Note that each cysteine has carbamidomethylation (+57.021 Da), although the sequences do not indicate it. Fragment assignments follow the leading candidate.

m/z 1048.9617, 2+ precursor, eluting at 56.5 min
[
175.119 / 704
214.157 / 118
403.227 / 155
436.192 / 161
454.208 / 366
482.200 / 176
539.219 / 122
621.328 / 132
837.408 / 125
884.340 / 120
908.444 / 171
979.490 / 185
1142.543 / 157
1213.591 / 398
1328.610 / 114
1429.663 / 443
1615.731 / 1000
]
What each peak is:
- 175.12: y1
- 403.23: y3
- 621.33: y5
- 837.41: y7
- 908.44: y8
- 979.49: y9
- 1142.54: y10
- 1213.59: y11
- 1328.61: y12
- 1429.66: y13
- 1615.73: y15
- 482.20: b5
- 539.22: b6
- 884.34: b9
Top candidate: ESAGHGETDAYAASEAFLDR
Certainty: 99%
Theoretical neutral mass: 2095.9083 Da; Intensity explained: 86%; Backbone bonds with an ion: 12 of 19

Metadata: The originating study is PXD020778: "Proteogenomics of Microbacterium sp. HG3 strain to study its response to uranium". Sample source (organism): Microbacterium sp. The sample was digested using trypsin. Tandem mass spectra were obtained on Q Exactive HF.